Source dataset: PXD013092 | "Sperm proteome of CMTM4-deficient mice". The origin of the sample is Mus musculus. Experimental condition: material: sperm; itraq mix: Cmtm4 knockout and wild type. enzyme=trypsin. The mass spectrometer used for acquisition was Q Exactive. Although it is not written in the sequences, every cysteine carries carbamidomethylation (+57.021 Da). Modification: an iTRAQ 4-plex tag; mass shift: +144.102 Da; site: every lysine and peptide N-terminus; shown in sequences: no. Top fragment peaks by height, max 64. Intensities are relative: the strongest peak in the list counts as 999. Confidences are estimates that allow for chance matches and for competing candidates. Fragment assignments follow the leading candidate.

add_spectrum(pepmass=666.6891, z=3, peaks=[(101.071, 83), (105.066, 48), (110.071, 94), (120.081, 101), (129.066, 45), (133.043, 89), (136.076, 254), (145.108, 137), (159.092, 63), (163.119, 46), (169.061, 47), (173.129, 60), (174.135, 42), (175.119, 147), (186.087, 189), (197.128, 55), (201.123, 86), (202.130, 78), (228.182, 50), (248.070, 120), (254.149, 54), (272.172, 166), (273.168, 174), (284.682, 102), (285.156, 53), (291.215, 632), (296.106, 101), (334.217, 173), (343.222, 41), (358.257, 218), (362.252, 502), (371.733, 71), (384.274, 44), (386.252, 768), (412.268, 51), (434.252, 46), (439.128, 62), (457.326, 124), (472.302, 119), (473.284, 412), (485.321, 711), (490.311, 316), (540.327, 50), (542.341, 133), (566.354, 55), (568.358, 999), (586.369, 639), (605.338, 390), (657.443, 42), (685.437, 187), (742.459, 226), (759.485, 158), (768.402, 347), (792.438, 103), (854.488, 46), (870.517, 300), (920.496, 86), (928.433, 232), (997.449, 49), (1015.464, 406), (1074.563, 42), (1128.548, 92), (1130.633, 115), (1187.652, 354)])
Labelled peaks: 291.215 -> y1 | 362.252 -> y2 | 490.311 -> y3 | 605.338 -> y4 | 768.402 -> y5 | 928.433 -> y6 | 1015.464 -> y7 | 1128.548 -> y8 | 202.130 -> b1 | 273.168 -> b2 | 386.252 -> b3 | 485.321 -> b4 | 586.369 -> b5 | 685.437 -> b6 | 742.459 -> b7 | 870.517 -> b8 | 472.302 -> y3-H2O | 473.284 -> y3-NH3 | 997.449 -> y7-H2O | 568.358 -> b5-H2O | 174.135 -> a1 | 358.257 -> a3 | 457.326 -> a4 | 657.443 -> a6 | 173.129 -> int. VT-CO | 186.087 -> int. GQ | 201.123 -> int. VT | 248.070 -> int. SC | 285.156 -> int. VGQ | 439.128 -> int. CYD | 101.071 -> imm(Q) | 133.043 -> imm(C(cam)) | 136.076 -> imm(Y) | 145.108 -> intact tag
Peptide candidates:
#1 GALVTVGQLSCYDQAK - 99%
Mods: only the fixed ones
Calculated mass: 1997.0495 Da
Precursor error: -2.0 ppm
Matched intensity: 77%
Bond coverage: 15 of 15
Source protein: Mitochondrial dicarboxylate carrier (Slc25a10, Q9QZD8)
Taxon: Mus musculus
Stretches of unproven order: none